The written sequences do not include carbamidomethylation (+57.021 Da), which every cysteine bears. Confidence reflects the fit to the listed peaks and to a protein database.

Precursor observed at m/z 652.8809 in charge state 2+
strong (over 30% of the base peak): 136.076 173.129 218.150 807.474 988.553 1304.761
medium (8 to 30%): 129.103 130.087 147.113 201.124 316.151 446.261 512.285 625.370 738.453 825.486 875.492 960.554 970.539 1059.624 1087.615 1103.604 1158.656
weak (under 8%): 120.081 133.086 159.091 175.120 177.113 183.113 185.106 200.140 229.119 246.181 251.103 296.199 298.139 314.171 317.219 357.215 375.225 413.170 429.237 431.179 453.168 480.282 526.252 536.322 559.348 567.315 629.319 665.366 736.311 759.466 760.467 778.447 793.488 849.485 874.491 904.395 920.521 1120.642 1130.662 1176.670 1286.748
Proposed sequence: [Formyl]-RVLDLISYVAK, probability 75% / another sequence or form, probability 25%
Annotation: 129.103 (y1-H2O), 130.087 (y1-NH3), 136.076 (immonium Y), 147.113 (y1), 185.106 (b1), 200.140 (y2-H2O), 201.124 (y2-NH3), 218.150 (y2), 229.119 (int LD), 251.103 (int SY), 317.219 (y3), 429.237 (int DLIS), 480.282 (y4), 512.285 (b4), 567.315 (y5), 625.370 (b5), 738.453 (b6), 793.488 (y7), 807.474 (b7-H2O), 825.486 (b7), 960.554 (a8), 970.539 (b8-H2O), 988.553 (b8), 1059.624 (a9), 1087.615 (b9), 1130.662 (a10), 1158.656 (b10), 1304.761 (prec)

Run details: The analysed material came from Sordaria macrospora. Experimental condition: material: mycelium; medium: Sordaria Westergaard's medium with 50 nM biotin and 40 mg/L arginine; time: 4 days growth; treatment: biotin boost 10 µM, 30 min; extract: biotin affinity purification (Strep-Tactin). Enzyme used for proteolysis: trypsin. The peptides were measured on Q Exactive HF. Fragment peaks have been charge-reduced to 1+ wherever their charge could be determined.